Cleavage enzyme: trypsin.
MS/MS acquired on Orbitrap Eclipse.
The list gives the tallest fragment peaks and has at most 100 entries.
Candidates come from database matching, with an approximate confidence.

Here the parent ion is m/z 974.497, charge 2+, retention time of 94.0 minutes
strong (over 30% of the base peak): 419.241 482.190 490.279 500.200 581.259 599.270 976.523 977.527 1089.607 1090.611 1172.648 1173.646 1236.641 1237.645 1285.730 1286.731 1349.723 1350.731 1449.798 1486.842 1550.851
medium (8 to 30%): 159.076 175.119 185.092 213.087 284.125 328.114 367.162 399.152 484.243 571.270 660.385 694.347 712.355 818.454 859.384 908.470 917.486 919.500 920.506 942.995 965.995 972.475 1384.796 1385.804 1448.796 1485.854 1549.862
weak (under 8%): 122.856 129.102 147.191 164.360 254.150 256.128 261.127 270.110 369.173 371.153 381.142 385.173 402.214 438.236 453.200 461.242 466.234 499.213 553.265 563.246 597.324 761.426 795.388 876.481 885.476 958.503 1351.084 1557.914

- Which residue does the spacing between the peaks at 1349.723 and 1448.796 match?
  The match is valine (V): gap 99.073, residue mass 99.068.

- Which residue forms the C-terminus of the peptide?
  Arginine, R.

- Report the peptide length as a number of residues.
  Its length is 19 residues.

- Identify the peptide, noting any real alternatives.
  {"DPN[+0.9840]ATVIM[+15.9949]LGTGTGIAPFR": "high, 99%"}

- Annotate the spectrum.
  159.076 int(GT), 175.119 y1, 185.092 a2, 213.087 b2, 261.127 int(IM[+15.9949]), 284.125 int(PN[+0.9840]A), 328.114 b3, 381.142 b4-H2O, 385.173 int(PN[+0.9840]AT), 399.152 b4, 402.214 y3-NH3, 419.241 y3, 461.242 int(TVIM[+15.9949]), 482.190 b5-H2O, 484.243 int(PN[+0.9840]ATV), 490.279 y4, 500.200 b5, 571.270 a6, 581.259 b6-H2O, 597.324 int(PN[+0.9840]ATVI), 599.270 b6, 660.385 y6, 694.347 b7-H2O, 712.355 b7, 761.426 y7, 795.388 b8-CH4SO, 818.454 y8, 859.384 b8, 908.470 y18-NH3^2, 919.500 y9, 920.506 y9+i, 958.503 y10-H2O, 965.995 precursor-NH3^2, 972.475 b9, 976.523 y10, 977.527 y10+i, 1089.607 y11, 1172.648 y12-CH4SO, 1236.641 y12, 1285.730 y13-CH4SO, 1349.723 y13, 1384.796 y14-CH4SO, 1448.796 y14, 1485.854 y15-CH4SO